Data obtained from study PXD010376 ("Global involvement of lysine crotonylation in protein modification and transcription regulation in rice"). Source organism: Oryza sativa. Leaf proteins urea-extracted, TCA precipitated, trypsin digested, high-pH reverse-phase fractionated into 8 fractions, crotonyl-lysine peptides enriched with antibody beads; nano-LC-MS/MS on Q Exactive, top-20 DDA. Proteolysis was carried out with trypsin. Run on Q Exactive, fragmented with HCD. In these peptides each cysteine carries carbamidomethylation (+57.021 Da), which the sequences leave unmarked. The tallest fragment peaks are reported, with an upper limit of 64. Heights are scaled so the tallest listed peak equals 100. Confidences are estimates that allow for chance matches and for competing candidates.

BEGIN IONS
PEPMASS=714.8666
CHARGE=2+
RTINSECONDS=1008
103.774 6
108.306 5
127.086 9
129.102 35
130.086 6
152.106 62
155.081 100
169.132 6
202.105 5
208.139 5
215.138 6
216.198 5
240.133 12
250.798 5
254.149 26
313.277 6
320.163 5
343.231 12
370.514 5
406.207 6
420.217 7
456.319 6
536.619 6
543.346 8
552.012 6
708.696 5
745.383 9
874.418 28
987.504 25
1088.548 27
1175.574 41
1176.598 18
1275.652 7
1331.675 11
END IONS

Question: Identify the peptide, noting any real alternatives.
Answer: PGVSTIEEK(cr)STGR
How sure: 90%

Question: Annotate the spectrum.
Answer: 127.086 a2 | 155.081 b2 | 215.138 int(TI) | 254.149 b3 | 420.217 y4 | 745.383 y6 | 874.418 y7 | 987.504 y8 | 1088.548 y9 | 1175.574 y10 | 1331.675 y12

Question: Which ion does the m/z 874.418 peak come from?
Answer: m/z 874.418, ion y7, the last 7 residues (EEKSTGR), charge 1+.

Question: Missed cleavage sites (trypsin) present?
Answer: It has none.

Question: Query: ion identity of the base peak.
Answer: The peak at m/z 155.081 is b2: the first 2 residues (PG), charge 1+.